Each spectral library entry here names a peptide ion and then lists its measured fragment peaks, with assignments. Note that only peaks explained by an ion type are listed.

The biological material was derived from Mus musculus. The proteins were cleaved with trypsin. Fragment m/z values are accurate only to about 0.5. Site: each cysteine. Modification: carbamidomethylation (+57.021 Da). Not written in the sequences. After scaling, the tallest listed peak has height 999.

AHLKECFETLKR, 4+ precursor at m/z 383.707
mass:110.11, abundance:570, id:imm(H)
mass:120.10, abundance:999, id:imm(F)
mass:175.15, abundance:620, id:y1
mass:181.11, abundance:176, id:a2
mass:209.12, abundance:353, id:b2
mass:286.22, abundance:166, id:y2-17
mass:303.25, abundance:396, id:y2
mass:322.17, abundance:145, id:b3
mass:416.29, abundance:196, id:y3
mass:517.40, abundance:293, id:y4
mass:615.33, abundance:112, id:b10(2+)
mass:646.45, abundance:209, id:y5
mass:793.50, abundance:121, id:y6
Estimated probability: 99%

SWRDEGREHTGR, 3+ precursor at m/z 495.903
mass:110.11, abundance:243, id:imm(H)
mass:175.10, abundance:302, id:y1
mass:246.17, abundance:334, id:a2
mass:333.20, abundance:228, id:y3
mass:406.86, abundance:798, id:y7(2+)
mass:430.33, abundance:133, id:b3
mass:444.42, abundance:215, id:b7(2+)
mass:467.16, abundance:134, id:y11(3+)
mass:470.23, abundance:306, id:y4
mass:471.36, abundance:999, id:y8(2+)
mass:528.85, abundance:356, id:y9(2+)
mass:545.27, abundance:413, id:b4
mass:577.46, abundance:255, id:b9(2+)
mass:599.30, abundance:280, id:y5
mass:656.55, abundance:208, id:b11(2+)
mass:674.29, abundance:206, id:b5
Estimated probability: 99%

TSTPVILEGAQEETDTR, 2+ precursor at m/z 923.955
mass:171.02, abundance:244, id:b2-18
mass:175.12, abundance:577, id:y1
mass:272.15, abundance:306, id:b3-18
mass:276.17, abundance:944, id:y2
mass:468.27, abundance:194, id:b5-18
mass:621.40, abundance:333, id:y5
mass:684.39, abundance:225, id:a7
mass:750.33, abundance:234, id:y6
mass:779.64, abundance:249, id:y14(2+)
mass:878.40, abundance:255, id:y7
mass:949.45, abundance:353, id:y8
mass:1006.52, abundance:999, id:y9
mass:1007.38, abundance:205, id:y9 isotope
mass:1135.50, abundance:886, id:y10
mass:1136.39, abundance:373, id:y10 isotope
mass:1248.65, abundance:963, id:y11
mass:1249.64, abundance:384, id:y11 isotope
mass:1361.70, abundance:549, id:y12
mass:1362.65, abundance:239, id:y12 isotope
mass:1557.80, abundance:288, id:y14
Estimated probability: 99%

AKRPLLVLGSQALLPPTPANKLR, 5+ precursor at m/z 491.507
mass:175.12, abundance:105, id:y1
mass:183.13, abundance:144, id:b2-17
mass:349.78, abundance:330, id:y6(2+)
mass:446.31, abundance:125, id:b8(2+)
mass:448.80, abundance:148, id:y8(2+)
mass:497.48, abundance:999, id:y9(2+)
mass:530.39, abundance:90, id:y4
mass:573.52, abundance:144, id:b11-18(2+)
mass:582.57, abundance:183, id:b11(2+)
mass:679.45, abundance:100, id:b6
mass:698.47, abundance:407, id:y6
mass:699.45, abundance:182, id:y6 isotope
mass:778.58, abundance:128, id:b7
mass:799.50, abundance:123, id:y7
mass:896.58, abundance:313, id:y8
mass:897.58, abundance:150, id:y8 isotope
Estimated probability: 99%